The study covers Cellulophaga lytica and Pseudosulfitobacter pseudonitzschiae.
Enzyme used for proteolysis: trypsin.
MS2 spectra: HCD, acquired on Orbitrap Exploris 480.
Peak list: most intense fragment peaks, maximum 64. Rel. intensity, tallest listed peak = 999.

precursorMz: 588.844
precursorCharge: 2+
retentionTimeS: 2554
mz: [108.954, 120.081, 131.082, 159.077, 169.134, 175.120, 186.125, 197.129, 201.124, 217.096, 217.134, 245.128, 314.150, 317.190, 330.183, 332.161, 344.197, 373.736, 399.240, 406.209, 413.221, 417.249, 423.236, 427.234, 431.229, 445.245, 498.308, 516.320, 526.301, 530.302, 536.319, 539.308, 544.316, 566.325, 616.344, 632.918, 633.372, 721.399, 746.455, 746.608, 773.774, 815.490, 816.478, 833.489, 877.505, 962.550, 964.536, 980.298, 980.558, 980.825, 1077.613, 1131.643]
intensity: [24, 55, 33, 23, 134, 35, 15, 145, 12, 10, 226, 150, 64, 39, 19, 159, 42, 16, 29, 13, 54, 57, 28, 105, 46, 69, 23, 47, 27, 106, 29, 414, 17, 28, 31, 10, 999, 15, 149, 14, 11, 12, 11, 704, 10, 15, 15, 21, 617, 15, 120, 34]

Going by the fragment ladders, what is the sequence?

A precursor at m/z 588.844 with charge 2+ means a neutral mass of 1175.673 Da.

Series: y; read from: C-terminus; start: water plus a proton (19.018):
y1 175.120: +156.102 = R
y3 423.236: +248.116 = possibly F + T
y4 536.319: +113.083 = L/I
y5 633.372: +97.053 = P
y6 746.455: +113.083 = L/I
y7 833.489: +87.034 = S
y8 980.558: +147.069 = F
y9 1077.613: +97.055 = P
Whole peptide (MH+) minus the last y ion: 99.07 = V

b series | from N-terminus | start H+ (1.007):
b2 197.129: +196.122 = possibly P + V
b3 344.197: +147.068 = F
b4 431.229: +87.032 = S
b5 544.316: +113.087 = L/I

Reading, N- to C-terminus: VPFSLPL[248.116 Da]R (unresolved stretches are given as masses). L is written for L/I.

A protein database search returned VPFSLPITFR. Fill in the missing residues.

248.116 Da is TF, whose residues add up to 248.116.
The whole peptide comes to 1175.670 Da, against 1175.673 measured.

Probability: 0.99
Ions assigned: [(120.081, "immonium F"), (169.134, "a2"), (175.120, "y1"), (197.129, "b2"), (201.124, "internal SL"), (217.134, "internal PF-CO"), (245.128, "internal PF"), (314.150, "internal PFS-H2O"), (317.190, "y5++"), (332.161, "internal PFS"), (344.197, "b3"), (373.736, "y6++"), (406.209, "y3-NH3"), (413.221, "b4-H2O"), (417.249, "y7++"), (423.236, "y3"), (431.229, "b4"), (445.245, "internal PFSL"), (516.320, "a5"), (526.301, "b5-H2O"), (530.302, "y9-H2O++"), (536.319, "y4"), (539.308, "y9++"), (544.316, "b5"), (616.344, "y5-NH3"), (633.372, "y5"), (746.455, "y6"), (833.489, "y7"), (962.550, "y8-H2O"), (980.558, "y8"), (1077.613, "y9")]